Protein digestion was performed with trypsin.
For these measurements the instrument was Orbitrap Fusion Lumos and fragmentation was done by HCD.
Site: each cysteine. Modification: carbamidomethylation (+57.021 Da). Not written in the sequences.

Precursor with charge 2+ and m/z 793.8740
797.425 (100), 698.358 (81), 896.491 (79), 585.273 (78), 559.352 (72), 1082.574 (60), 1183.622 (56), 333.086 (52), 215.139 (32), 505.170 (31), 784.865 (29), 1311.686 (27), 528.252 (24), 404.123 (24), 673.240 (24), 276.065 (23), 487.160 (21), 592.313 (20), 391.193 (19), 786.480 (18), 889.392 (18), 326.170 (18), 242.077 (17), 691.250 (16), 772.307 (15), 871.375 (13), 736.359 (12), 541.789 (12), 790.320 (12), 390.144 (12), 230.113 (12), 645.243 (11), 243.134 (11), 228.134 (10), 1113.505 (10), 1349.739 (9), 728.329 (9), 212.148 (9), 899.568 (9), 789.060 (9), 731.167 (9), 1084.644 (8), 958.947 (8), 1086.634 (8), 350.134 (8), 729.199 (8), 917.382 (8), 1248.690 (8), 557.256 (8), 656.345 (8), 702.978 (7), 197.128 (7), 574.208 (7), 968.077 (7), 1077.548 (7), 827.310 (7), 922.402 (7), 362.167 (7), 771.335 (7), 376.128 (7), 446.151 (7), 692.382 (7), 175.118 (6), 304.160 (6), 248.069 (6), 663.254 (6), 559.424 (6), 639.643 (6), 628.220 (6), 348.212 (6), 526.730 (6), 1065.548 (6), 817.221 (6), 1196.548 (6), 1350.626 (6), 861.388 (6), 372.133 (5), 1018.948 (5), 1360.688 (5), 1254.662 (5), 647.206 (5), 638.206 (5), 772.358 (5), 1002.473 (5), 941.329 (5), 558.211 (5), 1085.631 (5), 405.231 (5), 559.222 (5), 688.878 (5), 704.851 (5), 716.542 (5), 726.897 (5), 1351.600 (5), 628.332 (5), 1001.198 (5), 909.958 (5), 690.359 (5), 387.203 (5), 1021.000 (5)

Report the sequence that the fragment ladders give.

The 2+ precursor ion, m/z 793.8740, has neutral mass 1585.733 Da.

Series: y; read from: C-terminus; start: water plus a proton (19.018):
y1 175.118: +156.100 = R
y2 304.160: +129.042 = E
y3 391.193: +87.033 = S
y4 528.252: +137.059 = H
y5 585.273: +57.021 = G
y6 698.358: +113.085 = L/I
y7 797.425: +99.067 = V
y8 896.491: +99.066 = V
y9 1082.574: +186.083 = W
y10 1183.622: +101.048 = T
y11 1254.662: +71.040 = A
y12 1311.686: +57.024 = G
Between the last y ion and the whole peptide (MH+): 275.05 = possibly C(+57.02) + D

b series (read from the N-terminus; start 1.007, a proton):
b2 276.065: +275.058 = possibly C(+57.02) + D
b3 333.086: +57.021 = G
b4 404.123: +71.037 = A
b5 505.170: +101.047 = T
b6 691.250: +186.080 = W
b7 790.320: +99.070 = V
b8 889.392: +99.072 = V
b9 1002.473: +113.081 = L/I
b11 1196.548: +194.075 = possibly G + H
From the end of the b ladder to the whole peptide (MH+, less water): 372.18 = an unread stretch

From these steps alone: [gap 275.058]GATWVVLGHSER. Any L could be I.

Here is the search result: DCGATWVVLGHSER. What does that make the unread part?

275.058 Da is DC[Carbamidomethyl], whose residues add up to 275.058.
The peptide's calculated mass is 1585.731 Da.

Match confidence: confident, 99%
Peaks accounted for: 175.118: y1, 304.160: y2, 391.193: y3, 528.252: y4, 585.273: y5, 698.358: y6, 797.425: y7, 896.491: y8, 1082.574: y9, 541.789: y9^2, 1183.622: y10, 592.313: y10^2, 1254.662: y11, 1311.686: y12, 656.345: y12^2, 736.359: y13^2, 276.065: b2, 333.086: b3, 404.123: b4, 505.170: b5, 691.250: b6, 790.320: b7, 889.392: b8, 1002.473: b9, 1196.548: b11, 1065.548: y9-17, 487.160: b5-18, 673.240: b6-18, 772.307: b7-18, 871.375: b8-18, 248.069: a2, 376.128: a4, 663.254: a6, 861.388: a8, 784.865: parent-18^2, 230.113: int GAT, 387.203: int TWV, 390.144: int CGAT